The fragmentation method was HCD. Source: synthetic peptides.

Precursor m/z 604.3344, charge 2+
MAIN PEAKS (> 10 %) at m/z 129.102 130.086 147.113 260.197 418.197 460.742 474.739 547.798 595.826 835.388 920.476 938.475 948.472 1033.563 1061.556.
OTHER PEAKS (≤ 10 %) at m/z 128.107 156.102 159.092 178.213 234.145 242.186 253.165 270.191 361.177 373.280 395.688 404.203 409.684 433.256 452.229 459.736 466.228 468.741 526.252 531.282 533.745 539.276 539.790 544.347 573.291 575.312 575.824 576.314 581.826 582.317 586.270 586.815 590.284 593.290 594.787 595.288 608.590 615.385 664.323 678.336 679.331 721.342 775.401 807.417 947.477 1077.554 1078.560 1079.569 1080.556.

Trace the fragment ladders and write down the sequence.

Taking the precursor at m/z 604.3344 with its charge of 2+, we get a neutral mass of 1206.654 Da.

The y ladder begins at 19.018 (water plus a proton) and is read from the C-terminus:
y1 147.113: +128.095 = K
y2 260.197: +113.084 = L/I
y3 373.280: +113.083 = L/I
y5 544.347: +171.067 = maybe G + N; order not shown
y6 615.385: +71.038 = A
y8 938.475: +323.090 = maybe C(+57.02) + Y; order not shown
From the last y ion to the whole peptide (MH+): 269.19 = maybe L/I + R; order not shown

The b-ion series, read from the N-terminus, with a start of 1.007 (one proton):
b2 270.191: +269.184 = maybe L/I + R; order not shown
b3 433.256: +163.065 = Y
b4 593.290: +160.034 = C(+57.02)
b5 664.323: +71.033 = A
b6 721.342: +57.019 = G
b7 835.388: +114.046 = N
b8 948.472: +113.084 = L/I
b9 1061.556: +113.084 = L/I
Difference between MH+ less water and the last b ion: 128.09 = K

Together the steps give [269.184 Da]YC[Carbamidomethyl]AGNLLK, with each open stretch written as its mass. Each L may be isoleucine.

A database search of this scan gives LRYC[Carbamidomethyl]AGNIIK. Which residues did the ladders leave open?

LR weighs 269.185, for the gap of 269.184.
Its calculated mass is 1206.654 Da, and the precursor gives 1206.654.

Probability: 99%
Assignments: 129.102 is y1-H2O, 130.086 is y1-NH3, 147.113 is y1, 242.186 is y2-H2O, 253.165 is b2-NH3, 260.197 is y2, 270.191 is b2, 361.177 is b6²⁺, 373.280 is y3, 409.684 is b7-NH3²⁺, 418.197 is b7²⁺, 433.256 is b3, 466.228 is b8-NH3²⁺, 474.739 is b8²⁺, 531.282 is b9²⁺, 539.276 is y9-NH3²⁺, 544.347 is y5, 593.290 is b4, 595.826 is prec-NH3²⁺, 615.385 is y6, 664.323 is b5, 721.342 is b6, 835.388 is b7, 920.476 is a8, 938.475 is y8, 948.472 is b8, 1033.563 is a9, 1061.556 is b9, 1077.554 is y9-NH3